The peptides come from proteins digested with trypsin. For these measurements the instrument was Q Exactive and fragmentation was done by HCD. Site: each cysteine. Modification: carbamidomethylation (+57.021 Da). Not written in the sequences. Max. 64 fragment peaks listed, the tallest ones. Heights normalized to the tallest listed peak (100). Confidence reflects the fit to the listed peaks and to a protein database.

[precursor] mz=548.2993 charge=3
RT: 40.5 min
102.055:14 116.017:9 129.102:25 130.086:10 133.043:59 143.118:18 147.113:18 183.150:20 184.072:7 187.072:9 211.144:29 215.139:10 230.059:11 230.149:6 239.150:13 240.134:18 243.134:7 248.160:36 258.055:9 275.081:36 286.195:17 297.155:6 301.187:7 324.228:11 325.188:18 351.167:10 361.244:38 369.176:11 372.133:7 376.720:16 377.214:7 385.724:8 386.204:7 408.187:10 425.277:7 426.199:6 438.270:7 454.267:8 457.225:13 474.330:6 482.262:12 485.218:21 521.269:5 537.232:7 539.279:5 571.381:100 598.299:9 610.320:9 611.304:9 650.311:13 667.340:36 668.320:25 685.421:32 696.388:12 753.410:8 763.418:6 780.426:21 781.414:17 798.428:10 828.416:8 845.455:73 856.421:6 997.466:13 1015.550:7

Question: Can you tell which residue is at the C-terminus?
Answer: It is lysine (K).

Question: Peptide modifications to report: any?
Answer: No modifications to list.

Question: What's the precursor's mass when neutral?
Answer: 1641.876 Da = 3 × (m/z − 1.00728).

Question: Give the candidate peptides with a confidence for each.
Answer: QKELEGICNPIITK
Chance of being right: 0.99
Alternatives: none

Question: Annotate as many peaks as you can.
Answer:
102.055	E immonium
129.102	y1-H2O
130.086	y1-NH3
133.043	C(cam) immonium
147.113	y1
183.150	int PI-CO
187.072	int EG
211.144	int PI
215.139	int IT
230.149	y2-H2O
239.150	b2-H2O
240.134	b2-NH3
243.134	int EL
248.160	y2
275.081	int CN
286.195	y5 2+
324.228	int PII
325.188	int NPI
361.244	y3
369.176	b3-NH3
372.133	int CNP
386.204	b3
425.277	int PIIT
438.270	int NPII
474.330	y4
482.262	b4-NH3
485.218	int ICNP
571.381	y5
610.320	b5-H2O
611.304	b5-NH3
667.340	b6-H2O
668.320	b6-NH3
685.421	y6
780.426	b7-H2O
781.414	b7-NH3
798.428	b7
845.455	y7

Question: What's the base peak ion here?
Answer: The peak at m/z 571.381 is the ion y5, which here means the last 5 residues (PIITK), charge 1+.

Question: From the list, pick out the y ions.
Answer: y1, y2, y3, y4, y5, y6 and y7.

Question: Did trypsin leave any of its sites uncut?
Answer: 1 in total, after K2.

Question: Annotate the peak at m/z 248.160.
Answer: m/z 248.160 is due to y2, that is, the last 2 residues (TK), charge 1+.